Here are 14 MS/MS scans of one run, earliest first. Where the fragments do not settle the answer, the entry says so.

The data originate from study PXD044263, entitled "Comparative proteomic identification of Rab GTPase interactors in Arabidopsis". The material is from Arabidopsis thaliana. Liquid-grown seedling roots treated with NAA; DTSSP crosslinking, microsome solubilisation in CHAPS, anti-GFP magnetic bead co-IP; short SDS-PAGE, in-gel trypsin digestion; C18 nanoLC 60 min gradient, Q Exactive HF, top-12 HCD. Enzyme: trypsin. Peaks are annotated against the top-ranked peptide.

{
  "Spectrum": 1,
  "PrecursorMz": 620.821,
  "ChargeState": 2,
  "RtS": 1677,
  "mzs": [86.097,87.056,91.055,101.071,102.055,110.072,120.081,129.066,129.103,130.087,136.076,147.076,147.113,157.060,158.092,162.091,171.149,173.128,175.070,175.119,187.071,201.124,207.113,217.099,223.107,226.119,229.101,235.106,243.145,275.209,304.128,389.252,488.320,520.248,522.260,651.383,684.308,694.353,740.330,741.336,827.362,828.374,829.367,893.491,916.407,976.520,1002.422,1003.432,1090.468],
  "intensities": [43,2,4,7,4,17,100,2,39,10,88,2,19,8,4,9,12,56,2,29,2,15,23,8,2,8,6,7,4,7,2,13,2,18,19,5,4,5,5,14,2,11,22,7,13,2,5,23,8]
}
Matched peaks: imm(Y) 136.076, a2 173.128, imm(L/I) 86.097, y1-H2O 129.103, y1 147.113, b2 201.124, y3 389.252, y1-NH3 130.087, imm(Q) 101.071, y7 893.491, y2 275.209, y5 651.383, y8-CH4SO 976.520, y4 488.320, imm(N) 87.056
Peptide candidates:
#1 SLM[Oxidation]NQYVNKK - fairly high
Monoisotopic mass: 1239.6282 Da; Share of listed intensity explained: 44%; Termini: one end was not made by the enzyme

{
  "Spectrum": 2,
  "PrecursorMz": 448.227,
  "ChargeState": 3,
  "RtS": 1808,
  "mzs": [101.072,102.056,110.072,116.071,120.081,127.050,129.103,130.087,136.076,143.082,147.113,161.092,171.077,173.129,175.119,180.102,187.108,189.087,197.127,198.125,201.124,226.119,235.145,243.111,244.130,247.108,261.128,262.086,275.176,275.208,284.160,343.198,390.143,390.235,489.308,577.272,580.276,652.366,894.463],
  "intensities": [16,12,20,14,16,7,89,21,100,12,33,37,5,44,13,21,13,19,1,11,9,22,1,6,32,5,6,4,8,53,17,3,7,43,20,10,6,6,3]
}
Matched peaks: imm(Y) 136.076, y1-H2O 129.103, y2 275.208, internal SL-CO 173.129, y3 390.235, a2 161.092, y1 147.113, internal N[Deamidated]K 244.130, y1-NH3 130.087, y4 489.308, b2 189.087, b3-H2O 284.160, imm(Q) 101.072, y3-NH3++ 187.108, internal SL 201.124, internal M[Oxidation]NQ 390.143, y5 652.366, internal LM[Oxidation] 261.128, internal NQ 243.111, b2-H2O 171.077, internal M[Oxidation]N 262.086, y7 894.463, internal VN[Deamidated]K 343.198
Peptide candidates:
#1 TSLM[Oxidation]NQYVN[Deamidated]KK - high
Monoisotopic mass: 1341.6599 Da; Share of listed intensity explained: 77%

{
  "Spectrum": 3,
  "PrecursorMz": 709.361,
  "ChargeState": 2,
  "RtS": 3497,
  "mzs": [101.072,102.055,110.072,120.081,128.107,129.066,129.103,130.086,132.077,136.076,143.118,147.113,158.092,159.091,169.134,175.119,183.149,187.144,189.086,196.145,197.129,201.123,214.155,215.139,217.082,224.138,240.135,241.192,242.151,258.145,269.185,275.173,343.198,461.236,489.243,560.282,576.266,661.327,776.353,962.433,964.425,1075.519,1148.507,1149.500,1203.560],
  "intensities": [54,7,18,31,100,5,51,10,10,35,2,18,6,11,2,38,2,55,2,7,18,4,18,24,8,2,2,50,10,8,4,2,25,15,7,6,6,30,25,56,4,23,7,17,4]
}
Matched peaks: y8 962.433, a2 187.144, imm(Q) 101.072, y1 175.119, y6 661.327, y7 776.353, b3 343.198, b2 215.139, y9 1075.519, b2-H2O 197.129, imm(W) 159.091, y4 489.243, imm(E) 102.055, y5 560.282, y1-NH3 158.092
Peptide candidates:
#1 TLQIWDTAGQER - fairly high
Monoisotopic mass: 1416.6997 Da; Share of listed intensity explained: 46%; Termini: one end was not made by the enzyme

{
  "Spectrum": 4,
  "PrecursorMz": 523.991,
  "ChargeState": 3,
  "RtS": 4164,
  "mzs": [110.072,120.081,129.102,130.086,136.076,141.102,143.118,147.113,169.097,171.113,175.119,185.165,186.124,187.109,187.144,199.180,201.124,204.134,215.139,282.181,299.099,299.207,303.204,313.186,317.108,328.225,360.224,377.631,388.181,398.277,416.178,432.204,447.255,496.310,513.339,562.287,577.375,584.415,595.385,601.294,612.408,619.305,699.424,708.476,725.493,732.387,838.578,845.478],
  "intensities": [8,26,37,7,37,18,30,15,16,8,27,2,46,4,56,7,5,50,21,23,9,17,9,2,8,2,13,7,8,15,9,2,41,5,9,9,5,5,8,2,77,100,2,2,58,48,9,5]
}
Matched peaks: y7 619.305, b5 612.408, b6 725.493, a2 187.144, y2 204.134, y8 732.387, y2-H2O 186.124, y5 447.255, y1-H2O 129.102, internal LG-CO 143.118, b2 215.139, internal LK[Carbamidomethyl] 299.207, internal LK[Carbamidomethyl]V 398.277, y1 147.113, y4 360.224, b4 513.339, y3 303.204, b7 838.578, y6 562.287, internal GDSG 317.108, b5-NH3 595.385, internal LG 171.113, y1-NH3 130.086, b4-NH3 496.310, y9 845.478, a5 584.415, y2-NH3 187.109, y7-H2O 601.294, b3 328.225
Peptide candidates:
#1 TLLK[Carbamidomethyl]VIILGDSGVGK - fairly high
Monoisotopic mass: 1568.9501 Da; Share of listed intensity explained: 77%

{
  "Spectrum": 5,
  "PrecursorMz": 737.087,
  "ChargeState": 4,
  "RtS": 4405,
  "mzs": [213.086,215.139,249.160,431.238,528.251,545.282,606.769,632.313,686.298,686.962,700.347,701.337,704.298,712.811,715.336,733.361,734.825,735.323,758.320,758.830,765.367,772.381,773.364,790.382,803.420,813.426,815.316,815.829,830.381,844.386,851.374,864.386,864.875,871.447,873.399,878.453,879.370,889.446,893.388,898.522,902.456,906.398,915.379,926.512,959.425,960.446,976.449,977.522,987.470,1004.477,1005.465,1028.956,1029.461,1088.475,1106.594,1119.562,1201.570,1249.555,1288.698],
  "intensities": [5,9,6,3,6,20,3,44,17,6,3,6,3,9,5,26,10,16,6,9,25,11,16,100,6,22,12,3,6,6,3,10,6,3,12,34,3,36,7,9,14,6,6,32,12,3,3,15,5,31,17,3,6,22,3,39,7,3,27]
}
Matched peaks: y7 790.382, y5 632.313, y8 889.446, y9 1004.477, y6 733.361, b10 1088.475, y4 545.282, y12++ 686.298, y13++ iso1 735.323, y7-NH3 773.364, b9 959.425, y7-H2O 772.381, y13++ 734.825, b15++ 864.386, internal TI 215.139, b11 1201.570, b18++ iso1 1029.461, b8 830.381, b7 701.337, y4-NH3 528.251, y3 431.238, b18++ 1028.956, y8-H2O 871.447, b23-NH3++ 1249.555
Peptide candidates:
#1 DALKSGEEEELYLPDTIDVGTSNQQR with a calcium ion in place of two protons (+37.947 Da) (unlocalised) - fairly high
Taxon: Arabidopsis thaliana

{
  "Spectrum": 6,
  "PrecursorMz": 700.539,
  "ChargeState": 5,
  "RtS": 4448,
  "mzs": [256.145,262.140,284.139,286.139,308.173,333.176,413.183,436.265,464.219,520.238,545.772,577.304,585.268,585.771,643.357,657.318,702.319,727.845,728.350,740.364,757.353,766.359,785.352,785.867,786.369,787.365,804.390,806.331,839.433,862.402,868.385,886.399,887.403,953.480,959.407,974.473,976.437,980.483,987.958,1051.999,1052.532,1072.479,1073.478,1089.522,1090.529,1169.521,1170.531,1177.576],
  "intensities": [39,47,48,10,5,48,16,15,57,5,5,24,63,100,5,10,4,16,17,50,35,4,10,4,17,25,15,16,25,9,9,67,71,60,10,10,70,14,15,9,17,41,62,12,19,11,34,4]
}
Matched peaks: b23+++ 887.403, b9 976.437, y8 953.480, y4 464.219, y6 740.364, y3 333.176, y2 262.140, b10-NH3 1072.479, y7 839.433, b7-H2O 787.365, y5 577.304, y9 1090.529, y12++ iso1 728.350, y12++ 727.845, internal LGHK 436.265, y16++ 987.958, b10 1089.522, b9-NH3 959.407, y13++ 785.352, b3 286.139, b8 862.402, y17++ 1051.999, y9++ 545.772, internal DFKE 520.238, internal LGH 308.173, y19+++ 766.359, y10 1177.576
Peptide candidates:
#1 GIDFKEDGNILGHKLEYN[Deamidated]YNSHNVYIMADK - fairly high
#2 GIDFKEDGNILGHKLEYNYN[Deamidated]SHNVYIMADK - very low
The peaks do not settle the modification site.
Monoisotopic mass: 3497.6562 Da; Share of listed intensity explained: 53%; Taxon: Aequorea victoria

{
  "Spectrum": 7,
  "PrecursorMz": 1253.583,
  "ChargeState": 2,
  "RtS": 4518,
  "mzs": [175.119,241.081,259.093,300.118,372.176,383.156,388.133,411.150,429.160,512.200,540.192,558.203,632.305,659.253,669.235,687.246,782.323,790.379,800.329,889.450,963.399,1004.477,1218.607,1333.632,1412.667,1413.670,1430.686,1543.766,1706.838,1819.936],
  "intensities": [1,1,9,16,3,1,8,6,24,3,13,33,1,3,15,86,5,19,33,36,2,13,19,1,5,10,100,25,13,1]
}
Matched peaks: y13 1430.686, b6 687.246, y8 889.450, b5 558.203, b7 800.329, y14 1543.766, b4 429.160, y11 1218.607, y7 790.379, b3 300.118, b6-H2O 669.235, y15 1706.838, y9 1004.477, b5-H2O 540.192, y13-NH3 1413.670, internal EE 259.093, internal EEE 388.133, b4-H2O 411.150, y13-H2O 1412.667, b7-H2O 782.323, internal EEL 372.176, a6 659.253, b8 963.399, y1 175.119, y12 1333.632, internal EE-H2O 241.081, y5 632.305
Peptide candidates:
#1 [Delta:H(2)C(2)]-SGEEEELYLPDTIDVGTSNQQR - fairly high
Monoisotopic mass: 2505.1507 Da; Share of listed intensity explained: 99%; Taxon: Arabidopsis thaliana

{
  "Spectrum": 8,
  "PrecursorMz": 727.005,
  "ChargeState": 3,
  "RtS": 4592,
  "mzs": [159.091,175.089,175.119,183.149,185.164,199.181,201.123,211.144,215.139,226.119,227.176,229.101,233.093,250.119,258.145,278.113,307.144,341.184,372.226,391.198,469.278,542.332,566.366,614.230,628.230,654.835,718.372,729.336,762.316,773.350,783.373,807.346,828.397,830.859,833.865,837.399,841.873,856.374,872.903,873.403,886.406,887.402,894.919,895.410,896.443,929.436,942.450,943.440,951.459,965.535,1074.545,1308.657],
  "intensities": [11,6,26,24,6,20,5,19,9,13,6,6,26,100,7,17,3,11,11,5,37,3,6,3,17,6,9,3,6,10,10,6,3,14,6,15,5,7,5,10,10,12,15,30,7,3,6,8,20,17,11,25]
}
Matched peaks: a2 250.119, y4 469.278, y17++ 951.459, b2 278.113, y15++ 837.399, y16++ 894.919, y3 372.226, y16-NH3++ 886.406, y2-NH3 258.145, y17-H2O++ 942.450, b3 391.198, y15-H2O++ 828.397, y13-NH3++ 729.336
Peptide candidates:
#1 NYLDAQYYGEIAIGTPPQK, carrying a calcium ion in place of two protons (+37.947 Da) at an undetermined site - low

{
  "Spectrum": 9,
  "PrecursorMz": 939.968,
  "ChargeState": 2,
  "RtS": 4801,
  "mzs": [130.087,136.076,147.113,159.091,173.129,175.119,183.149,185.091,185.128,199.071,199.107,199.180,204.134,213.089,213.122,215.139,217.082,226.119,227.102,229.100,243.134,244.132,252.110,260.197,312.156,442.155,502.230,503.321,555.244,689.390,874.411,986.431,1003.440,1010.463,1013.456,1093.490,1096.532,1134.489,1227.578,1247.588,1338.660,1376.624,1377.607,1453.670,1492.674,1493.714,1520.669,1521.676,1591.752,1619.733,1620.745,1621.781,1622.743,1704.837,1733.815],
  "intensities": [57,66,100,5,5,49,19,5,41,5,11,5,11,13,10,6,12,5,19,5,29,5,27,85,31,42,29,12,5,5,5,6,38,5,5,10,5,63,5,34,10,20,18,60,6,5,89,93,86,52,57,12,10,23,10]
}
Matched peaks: y1 147.113, b13 iso1 1521.676, b13 1520.669, a14 1591.752, y2 260.197, imm(Y) 136.076, b9 1134.489, b14 iso1 1620.745, y1-NH3 130.087, b14 1619.733, b4 442.155, b8 1003.440, b10 1247.588, b8++ 502.230, internal IE 243.134, b11 1376.624, b2 213.089, y5 503.321, internal ES 217.082, a13 1492.674, internal IE-CO 215.139, b8-NH3 986.431, internal SGV-H2O 226.119, internal SGV 244.132, b5 555.244, a2 185.091, internal ES-H2O 199.071, b7 874.411
Peptide candidates:
#1 [Delta:H(2)C(2)]-EGNDLYREMIESGVIK - fairly high
Monoisotopic mass: 1877.9193 Da; Share of listed intensity explained: 71%

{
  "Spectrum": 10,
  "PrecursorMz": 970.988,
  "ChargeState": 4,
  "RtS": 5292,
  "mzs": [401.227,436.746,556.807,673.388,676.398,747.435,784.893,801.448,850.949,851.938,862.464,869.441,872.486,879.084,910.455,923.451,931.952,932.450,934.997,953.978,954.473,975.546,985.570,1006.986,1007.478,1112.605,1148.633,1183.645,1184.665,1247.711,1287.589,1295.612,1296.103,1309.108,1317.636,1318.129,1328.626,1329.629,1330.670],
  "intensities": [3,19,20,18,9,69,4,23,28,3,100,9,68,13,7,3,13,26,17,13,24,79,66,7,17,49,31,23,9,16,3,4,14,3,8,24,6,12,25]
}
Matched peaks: y8 862.464, y9 975.546, y7 747.435, b9 872.486, b10 985.570, y10 1112.605, b11 1148.633, y16++ 850.949, y25++ iso1 1318.129, b8 801.448, y11 1183.645, y10++ 556.807, b9++ 436.746, b7 673.388, y18++ 934.997, b12 1247.711, y6 676.398, y25++ 1317.636, b19++ 1006.986, b15++ 784.893, y25-NH3++ 1309.108, b8++ 401.227
Peptide candidates:
#1 KGSITSVQAIYVPADDLTDPAPATTFAHLDATTVLSR with a calcium ion in place of two protons (+37.947 Da) (unlocalised) - low

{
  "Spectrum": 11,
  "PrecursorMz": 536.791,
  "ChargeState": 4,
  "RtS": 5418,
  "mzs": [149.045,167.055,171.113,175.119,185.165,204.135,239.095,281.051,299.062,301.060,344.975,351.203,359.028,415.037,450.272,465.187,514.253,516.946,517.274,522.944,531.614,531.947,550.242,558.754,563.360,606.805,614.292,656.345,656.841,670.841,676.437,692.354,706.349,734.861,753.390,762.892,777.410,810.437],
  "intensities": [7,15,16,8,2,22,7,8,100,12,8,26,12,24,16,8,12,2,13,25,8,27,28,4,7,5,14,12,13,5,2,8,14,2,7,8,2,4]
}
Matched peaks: y3 351.203, y2 204.135, y4 450.272, b2 171.113, b13++ 614.292, y5 563.360, y13++ 753.390, b14++ 670.841, y6 676.437, b15++ 734.861
Peptide candidates:
#1 AVAGAGVLSGYDKLQLIVFGK plus a calcium ion in place of two protons (+37.947 Da), site not determined - low

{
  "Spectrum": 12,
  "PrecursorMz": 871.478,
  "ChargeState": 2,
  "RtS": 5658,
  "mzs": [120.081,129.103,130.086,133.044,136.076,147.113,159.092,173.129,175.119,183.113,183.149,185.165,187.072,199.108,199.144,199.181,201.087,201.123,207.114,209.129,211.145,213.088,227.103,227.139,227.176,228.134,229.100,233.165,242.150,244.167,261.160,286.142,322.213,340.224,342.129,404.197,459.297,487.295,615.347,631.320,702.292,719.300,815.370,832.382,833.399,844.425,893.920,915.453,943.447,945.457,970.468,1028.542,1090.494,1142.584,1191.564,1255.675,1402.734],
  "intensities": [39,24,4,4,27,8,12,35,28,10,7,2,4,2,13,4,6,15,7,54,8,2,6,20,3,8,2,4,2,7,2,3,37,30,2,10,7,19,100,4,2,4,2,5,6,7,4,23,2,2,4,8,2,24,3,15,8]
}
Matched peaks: y5 615.347, b2-H2O 209.129, imm(F) 120.081, b3-H2O 322.213, b3 340.224, y1 175.119, y10 1142.584, y8 915.453, b2 227.139, b4 487.295, y11 1255.675, a2 199.144, y12 1402.734, y9 1028.542, internal LN 228.134, y7 844.425, a4 459.297, internal LF-CO 233.165, internal PT 199.108, internal DP 213.088, internal LF 261.160
Peptide candidates:
#1 [Delta:H(2)C(2)]-VTLFLNLANDPTIER - low

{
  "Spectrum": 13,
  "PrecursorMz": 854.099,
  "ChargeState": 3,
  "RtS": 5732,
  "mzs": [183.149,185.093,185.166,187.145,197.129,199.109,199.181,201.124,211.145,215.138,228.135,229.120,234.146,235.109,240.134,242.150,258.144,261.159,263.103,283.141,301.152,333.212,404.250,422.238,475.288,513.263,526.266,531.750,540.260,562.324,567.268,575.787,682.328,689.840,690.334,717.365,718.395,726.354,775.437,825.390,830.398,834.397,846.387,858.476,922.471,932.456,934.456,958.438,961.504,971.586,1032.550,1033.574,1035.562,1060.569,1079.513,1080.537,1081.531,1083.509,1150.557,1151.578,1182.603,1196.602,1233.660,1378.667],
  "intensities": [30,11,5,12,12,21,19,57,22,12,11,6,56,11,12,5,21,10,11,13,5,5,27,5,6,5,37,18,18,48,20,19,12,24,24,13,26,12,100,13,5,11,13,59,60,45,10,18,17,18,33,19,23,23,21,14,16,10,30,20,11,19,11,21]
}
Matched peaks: y9 775.437, y10 922.471, y10-CH4SO 858.476, internal LD-CO 201.124, y2 234.146, y6 562.324, b9 932.456, b11 1150.557, y4 404.250, y8 718.395, b13++ 689.840, y11 1035.562, b10 1079.513, internal EK 258.144, b2 199.109, b13 1378.667, b11-NH3++ 567.268, b11++ 575.787, b10++ 540.260, b10-NH3++ 531.750, b7 717.365, internal EK-H2O 240.134, internal DF-CO 235.109, y12 1182.603, internal DF 263.103, y13-CH4SO 1233.660, a3 228.135, internal FL 261.159, y5 475.288, internal LD 229.120, y3 333.212, internal AAV 242.150, internal GGVS 301.152, b5 513.263
Peptide candidates:
#1 TPGEKGFTNFALDFLM[Oxidation]GGVSAAVSK - high
Monoisotopic mass: 2559.2679 Da; Share of listed intensity explained: 63%; Termini: one end was not made by the enzyme

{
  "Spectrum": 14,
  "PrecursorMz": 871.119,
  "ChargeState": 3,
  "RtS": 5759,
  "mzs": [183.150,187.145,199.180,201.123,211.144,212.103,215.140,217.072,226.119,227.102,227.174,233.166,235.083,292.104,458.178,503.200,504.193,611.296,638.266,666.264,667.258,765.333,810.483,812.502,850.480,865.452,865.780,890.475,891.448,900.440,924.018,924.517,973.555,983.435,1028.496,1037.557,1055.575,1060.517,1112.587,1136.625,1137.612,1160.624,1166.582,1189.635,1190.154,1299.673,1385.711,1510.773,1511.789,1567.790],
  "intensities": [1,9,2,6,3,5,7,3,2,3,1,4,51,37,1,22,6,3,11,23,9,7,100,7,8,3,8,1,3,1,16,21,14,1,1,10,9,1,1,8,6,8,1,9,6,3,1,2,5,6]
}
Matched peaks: y8 810.483, b2 235.083, b3 292.104, b6 666.264, b5 503.200, y17++ iso1 924.517, y17++ 924.018, y18++ 973.555, a6 638.266, internal LT-CO 187.145, y16++ 850.480, y21++ 1160.624, parent-NH3+++ iso1 865.780, b7 765.333, internal LT 215.140, internal IS 201.123, internal PN 212.103, b2-H2O 217.072, parent-NH3+++ 865.452, internal LL-CO 199.180, internal PAG 226.119, internal LL 227.174, b9 983.435, y13-NH3 1385.711
Peptide candidates:
#1 HN[Ammonia-loss]GPNYVFALLTGYRDPPAGISIR - low